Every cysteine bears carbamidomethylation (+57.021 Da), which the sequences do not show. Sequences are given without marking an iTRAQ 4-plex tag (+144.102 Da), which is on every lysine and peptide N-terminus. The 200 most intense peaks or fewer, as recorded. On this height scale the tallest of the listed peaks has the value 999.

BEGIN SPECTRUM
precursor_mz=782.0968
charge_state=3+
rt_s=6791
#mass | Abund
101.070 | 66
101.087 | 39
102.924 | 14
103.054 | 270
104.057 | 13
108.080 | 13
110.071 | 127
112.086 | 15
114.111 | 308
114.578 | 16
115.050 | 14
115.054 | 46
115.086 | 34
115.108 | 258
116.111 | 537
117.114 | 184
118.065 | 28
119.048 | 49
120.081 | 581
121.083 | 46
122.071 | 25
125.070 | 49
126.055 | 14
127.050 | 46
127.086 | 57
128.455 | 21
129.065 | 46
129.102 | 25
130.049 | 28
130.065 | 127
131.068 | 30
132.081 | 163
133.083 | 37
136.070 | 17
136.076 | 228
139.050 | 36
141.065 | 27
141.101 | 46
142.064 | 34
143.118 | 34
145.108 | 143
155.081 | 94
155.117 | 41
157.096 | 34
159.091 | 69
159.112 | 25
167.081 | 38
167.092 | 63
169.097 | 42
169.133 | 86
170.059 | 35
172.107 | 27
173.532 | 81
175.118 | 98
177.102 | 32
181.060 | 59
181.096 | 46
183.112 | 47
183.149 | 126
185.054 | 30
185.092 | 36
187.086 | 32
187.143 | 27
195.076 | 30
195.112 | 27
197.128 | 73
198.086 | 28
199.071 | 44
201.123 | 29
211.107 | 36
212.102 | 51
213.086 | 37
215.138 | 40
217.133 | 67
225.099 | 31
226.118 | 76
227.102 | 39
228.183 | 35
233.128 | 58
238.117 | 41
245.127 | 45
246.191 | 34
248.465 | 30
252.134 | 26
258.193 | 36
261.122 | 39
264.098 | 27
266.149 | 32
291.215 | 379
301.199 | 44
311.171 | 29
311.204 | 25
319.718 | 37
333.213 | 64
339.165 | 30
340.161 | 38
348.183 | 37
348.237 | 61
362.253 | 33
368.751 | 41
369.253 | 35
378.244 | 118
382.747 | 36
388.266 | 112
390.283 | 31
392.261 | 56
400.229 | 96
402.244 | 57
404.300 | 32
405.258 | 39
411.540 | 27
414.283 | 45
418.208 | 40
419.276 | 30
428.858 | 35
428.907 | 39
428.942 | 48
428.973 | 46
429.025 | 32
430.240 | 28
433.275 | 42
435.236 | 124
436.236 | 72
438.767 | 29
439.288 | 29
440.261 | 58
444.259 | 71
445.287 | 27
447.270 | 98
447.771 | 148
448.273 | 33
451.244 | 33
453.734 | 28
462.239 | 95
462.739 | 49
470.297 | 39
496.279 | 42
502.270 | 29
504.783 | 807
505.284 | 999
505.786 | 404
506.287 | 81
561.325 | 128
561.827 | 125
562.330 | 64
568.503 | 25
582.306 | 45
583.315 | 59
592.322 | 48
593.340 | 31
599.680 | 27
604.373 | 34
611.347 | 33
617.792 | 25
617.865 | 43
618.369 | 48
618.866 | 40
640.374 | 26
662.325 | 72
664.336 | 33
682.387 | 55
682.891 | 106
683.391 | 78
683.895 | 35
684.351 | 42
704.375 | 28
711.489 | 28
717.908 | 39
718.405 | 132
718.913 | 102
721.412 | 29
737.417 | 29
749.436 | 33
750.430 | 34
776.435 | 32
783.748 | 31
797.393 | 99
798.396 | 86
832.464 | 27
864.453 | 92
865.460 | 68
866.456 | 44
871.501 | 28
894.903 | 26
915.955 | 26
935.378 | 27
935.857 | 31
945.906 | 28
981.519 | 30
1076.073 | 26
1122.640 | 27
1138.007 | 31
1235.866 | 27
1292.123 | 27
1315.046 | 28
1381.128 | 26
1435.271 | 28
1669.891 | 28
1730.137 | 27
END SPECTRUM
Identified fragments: R-NH3 immonium 112.086, reporter ion 114.111, reporter ion 115.108, reporter ion 116.111, reporter ion 117.114, F immonium 120.081, F immonium isotope 121.083, Y immonium 136.076, cleaved tag 145.108, y1 175.118, b3^2 333.213, b4^2 382.747, y3-NH3 418.208, y3 435.236, y3 isotope 436.236, b5^2 447.270, b6^2 504.783, b6^2 isotope 505.284, b6^2 2nd isotope 505.786, b6^2 3rd isotope 506.287, b7^2 561.325, b7^2 isotope 561.827, b7^2 2nd isotope 562.330, y4 582.306, b8^2 617.865, b8^2 isotope 618.369, b8^2 2nd isotope 618.866, b9^2 682.387, b10^2 717.908, y6 797.393, y6 isotope 798.396, y8 981.519
Possible identities: {"FTKVEDIIEAINTFPYR": "99%"}
Modified residues: only the fixed ones; Error: -1.4 ppm; Share of listed intensity explained: 43%; Bonds covered: 12 of 16; Source protein: Collagen alpha-1(XII) chain (COL12A1, Q99715); Position in protein: 497-513; Taxon: Homo sapiens; Observed mass: 2343.269 Da; Stretches of unproven order: F1-K3, N12-T13, P15-Y16

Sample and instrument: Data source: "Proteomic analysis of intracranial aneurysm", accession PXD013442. Species of origin: Homo sapiens. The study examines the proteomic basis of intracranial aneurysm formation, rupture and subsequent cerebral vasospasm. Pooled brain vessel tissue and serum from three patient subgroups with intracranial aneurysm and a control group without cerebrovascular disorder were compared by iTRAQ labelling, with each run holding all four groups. The sample: material: brain vessel tissue; groups in itraq mix: control and three intracranial aneurysm subgroups (pooled). Digest: trypsin. The fragmentation method was HCD, and the measurements were made on LTQ Orbitrap.